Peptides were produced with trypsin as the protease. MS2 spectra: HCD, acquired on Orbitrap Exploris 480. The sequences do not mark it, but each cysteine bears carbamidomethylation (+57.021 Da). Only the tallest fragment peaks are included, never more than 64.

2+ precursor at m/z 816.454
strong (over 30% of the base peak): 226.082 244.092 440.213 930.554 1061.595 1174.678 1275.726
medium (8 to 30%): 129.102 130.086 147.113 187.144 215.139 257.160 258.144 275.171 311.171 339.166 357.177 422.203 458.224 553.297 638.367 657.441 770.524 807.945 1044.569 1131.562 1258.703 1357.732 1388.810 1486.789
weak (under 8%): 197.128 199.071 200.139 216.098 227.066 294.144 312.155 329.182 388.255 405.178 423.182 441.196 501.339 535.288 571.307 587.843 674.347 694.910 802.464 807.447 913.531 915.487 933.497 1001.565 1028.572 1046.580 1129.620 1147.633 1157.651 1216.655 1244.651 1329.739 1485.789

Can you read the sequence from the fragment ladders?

The precursor at m/z 816.454 with charge 2+ has a neutral mass of 1630.893 Da.

y series from the C-terminal end, starting value H2O + H+ (19.018):
y1 147.113: +128.095 = K
y2 275.171: +128.058 = Q
y3 388.255: +113.084 = L/I
y4 501.339: +113.084 = L/I
y5 657.441: +156.102 = R
y6 770.524: +113.083 = L/I
y7 930.554: +160.030 = C(+57.02)
y8 1061.595: +131.041 = M
y9 1174.678: +113.083 = L/I
y10 1275.726: +101.048 = T
y11 1388.810: +113.084 = L/I
Beyond the last y ion, up to the whole peptide (MH+): 243.09 = a gap consistent with D + Q, or E + N, or G + W

b series, read from the N-terminus, starting from a proton (1.007):
b2 244.092: +243.085 = a gap consistent with D + Q, or E + N, or G + W
b3 357.177: +113.085 = L/I
b4 458.224: +101.047 = T
b5 571.307: +113.083 = L/I
b(n) 1131.562: +560.255 = a gap (residues unknown)
b(n) 1244.651: +113.089 = L/I
b(n) 1357.732: +113.081 = L/I
b(n) 1485.789: +128.057 = Q
From the end of the b ladder to the whole peptide (MH+, less water): 128.10 = K

From these steps alone: [gap 243.085]LTLMCLRLLQK. Read L as L or I.

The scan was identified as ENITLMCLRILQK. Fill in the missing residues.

243.085: EN, 243.086 by calculation
Calculated mass 1630.890 Da; observed 1630.893 Da.

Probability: 99%
Labelled peaks: 244.09 [b2]; 1061.60 [y8]; 1275.73 [y10]; 1174.68 [y9]; 930.55 [y7]; 226.08 [b2-H2O]; 440.21 [b4-H2O]; 357.18 [b3]; 258.14 [y2-NH3]; 147.11 [y1]; 458.22 [b4]; 1357.73 [b11]; 657.44 [y5]; 807.95 [precursor-NH3^2]; 638.37 [y10^2]; 129.10 [y1-H2O]; 770.52 [y6]; 339.17 [b3-H2O]; 553.30 [b5-H2O]; 1388.81 [y11]; 257.16 [y2-H2O]; 215.14 [internal IT]; 275.17 [y2]; 1044.57 [y8-NH3]; 1258.70 [y10-NH3]; 130.09 [y1-NH3]; 1131.56 [b9]; 1486.79 [b12 iso1]; 187.14 [internal IT-CO]; 694.91 [y11^2]; 1485.79 [b12]; 216.10 [a2]; 807.45 [precursor-H2O^2]; 587.84 [y9^2]; 1329.74 [a11]; 388.26 [y3]; 227.07 [b2-NH3]; 329.18 [a3]; 1244.65 [b10]; 1216.66 [a10]; 1157.65 [y9-NH3]; 501.34 [y4]; 913.53 [y7-NH3]; 197.13 [internal IT-H2O]; 571.31 [b5]; 441.20 [b4-NH3]